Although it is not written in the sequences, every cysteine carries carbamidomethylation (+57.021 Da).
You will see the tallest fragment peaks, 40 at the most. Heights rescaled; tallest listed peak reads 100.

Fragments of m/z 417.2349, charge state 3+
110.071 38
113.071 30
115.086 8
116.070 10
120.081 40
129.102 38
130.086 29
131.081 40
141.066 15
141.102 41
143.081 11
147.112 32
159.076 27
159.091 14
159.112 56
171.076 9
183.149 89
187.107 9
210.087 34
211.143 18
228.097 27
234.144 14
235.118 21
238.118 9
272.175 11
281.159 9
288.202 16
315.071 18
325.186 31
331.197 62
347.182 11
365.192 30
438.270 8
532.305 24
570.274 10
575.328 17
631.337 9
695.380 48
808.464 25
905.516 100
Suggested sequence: GTSVPINIHPSK
Certainty: near certain, 99%
Modified residues: none | Mass error: +0.2 ppm | Share of listed intensity explained: 71% | Cleavages seen: 7 of 11 | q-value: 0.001 | From protein: L33 (DASC09_051100, A0AAV5QT57) | Neutral mass: 1248.683 Da | Termini: one end was not made by the enzyme | Order not shown by the fragments: G1-T2, S3-V4, N7-H9
Ion assignments:
110.071 imm. H
129.102 y1-H2O
130.086 y1-NH3
131.081 a2
141.066 b2-H2O
147.112 y1
159.076 b2
159.112 internal-SV-CO
183.149 internal-PI-CO
187.107 internal-SV
211.143 internal-PI
228.097 b3-H2O
234.144 y2
235.118 internal-HP
325.186 internal-PIN
331.197 y3
365.192 internal-NIH
438.270 internal-PINI
575.328 internal-PINIH
695.380 y6
808.464 y7
905.516 y8

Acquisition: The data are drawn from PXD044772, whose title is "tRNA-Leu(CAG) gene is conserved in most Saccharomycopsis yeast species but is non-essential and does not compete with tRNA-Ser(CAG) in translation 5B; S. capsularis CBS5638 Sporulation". The analysed material came from Saccharomycopsis capsularis. Sample details: strain: CBS5638; material: cells; treatment: sporulation; time: 24 days; medium: YM agar. Protease used: trypsin. The spectra were recorded on Q Exactive. These are deconvoluted peaks, so an ion of higher charge, the precursor included, can appear at its 1+ m/z.